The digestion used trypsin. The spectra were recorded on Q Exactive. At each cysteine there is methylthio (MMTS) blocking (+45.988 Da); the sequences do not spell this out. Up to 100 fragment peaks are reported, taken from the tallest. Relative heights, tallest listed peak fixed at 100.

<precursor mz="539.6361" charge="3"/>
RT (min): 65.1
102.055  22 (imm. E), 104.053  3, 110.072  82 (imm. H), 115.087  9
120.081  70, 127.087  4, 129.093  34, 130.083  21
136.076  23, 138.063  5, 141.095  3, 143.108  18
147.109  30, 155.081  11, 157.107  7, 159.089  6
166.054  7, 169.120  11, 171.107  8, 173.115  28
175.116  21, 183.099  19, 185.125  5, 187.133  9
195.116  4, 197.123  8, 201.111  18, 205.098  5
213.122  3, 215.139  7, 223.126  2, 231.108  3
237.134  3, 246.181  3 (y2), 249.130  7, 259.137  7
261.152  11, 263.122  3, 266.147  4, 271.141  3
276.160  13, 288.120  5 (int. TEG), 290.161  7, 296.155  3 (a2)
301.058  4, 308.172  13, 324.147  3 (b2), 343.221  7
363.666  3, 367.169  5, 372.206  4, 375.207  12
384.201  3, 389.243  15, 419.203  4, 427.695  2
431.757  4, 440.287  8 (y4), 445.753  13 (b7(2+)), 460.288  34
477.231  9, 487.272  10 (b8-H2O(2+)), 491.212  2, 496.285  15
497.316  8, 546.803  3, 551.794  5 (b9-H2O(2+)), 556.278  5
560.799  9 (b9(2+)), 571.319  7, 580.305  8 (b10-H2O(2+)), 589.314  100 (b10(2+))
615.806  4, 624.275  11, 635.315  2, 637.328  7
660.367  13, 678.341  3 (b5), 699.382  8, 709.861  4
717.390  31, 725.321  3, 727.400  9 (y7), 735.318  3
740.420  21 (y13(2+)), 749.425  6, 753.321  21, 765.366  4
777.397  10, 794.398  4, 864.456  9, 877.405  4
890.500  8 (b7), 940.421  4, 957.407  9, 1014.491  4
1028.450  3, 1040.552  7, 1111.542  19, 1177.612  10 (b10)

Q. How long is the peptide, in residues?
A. Length: 14 residues.

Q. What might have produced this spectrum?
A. HWRPTVLTEGPPVK
Confidence: confident, 99%
Likely interfering peptide: AASHQEEFGAEALTR, 3+, precursor 539.59. Ions: 460.29 is y4, 624.28 is b6, 660.37 is y6, 717.39 is y7, 753.32 is b7, 864.46 is y8, 957.41 is b9, 1028.45 is b10